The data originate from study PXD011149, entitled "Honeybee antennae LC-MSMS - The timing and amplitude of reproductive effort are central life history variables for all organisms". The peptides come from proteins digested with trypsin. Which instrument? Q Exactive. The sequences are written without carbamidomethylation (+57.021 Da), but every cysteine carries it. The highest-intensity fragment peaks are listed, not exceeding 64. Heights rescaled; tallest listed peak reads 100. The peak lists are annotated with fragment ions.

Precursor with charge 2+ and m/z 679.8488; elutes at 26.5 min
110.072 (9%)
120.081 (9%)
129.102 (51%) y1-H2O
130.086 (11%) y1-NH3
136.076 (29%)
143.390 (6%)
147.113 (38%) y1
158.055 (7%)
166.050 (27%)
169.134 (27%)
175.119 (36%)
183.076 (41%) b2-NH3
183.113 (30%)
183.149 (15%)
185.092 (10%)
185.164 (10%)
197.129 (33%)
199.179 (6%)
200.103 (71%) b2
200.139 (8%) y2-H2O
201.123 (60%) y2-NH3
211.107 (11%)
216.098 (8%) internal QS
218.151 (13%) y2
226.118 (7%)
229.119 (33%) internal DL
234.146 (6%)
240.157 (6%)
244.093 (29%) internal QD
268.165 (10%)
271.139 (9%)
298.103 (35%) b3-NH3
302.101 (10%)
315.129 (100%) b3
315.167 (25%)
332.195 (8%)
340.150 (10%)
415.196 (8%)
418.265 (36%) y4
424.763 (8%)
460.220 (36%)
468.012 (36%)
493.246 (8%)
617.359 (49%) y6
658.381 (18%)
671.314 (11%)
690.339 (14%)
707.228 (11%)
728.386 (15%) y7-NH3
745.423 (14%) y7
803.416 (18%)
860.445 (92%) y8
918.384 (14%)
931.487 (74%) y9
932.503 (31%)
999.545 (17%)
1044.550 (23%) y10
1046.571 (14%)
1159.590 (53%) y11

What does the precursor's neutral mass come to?
1357.683 Da, which is the difference m/z − 1.00728 multiplied by 2.

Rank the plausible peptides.
AQDLADQAQSLAK (almost certain)

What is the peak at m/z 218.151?
For m/z 218.151, the assignment is y2: the last 2 residues (AK), charge 1+.

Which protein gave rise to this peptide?
Microtubule-associated protein futsch isoform X1 (LOC409051, A0A7M7L2Y3), residues 5664 to 5676.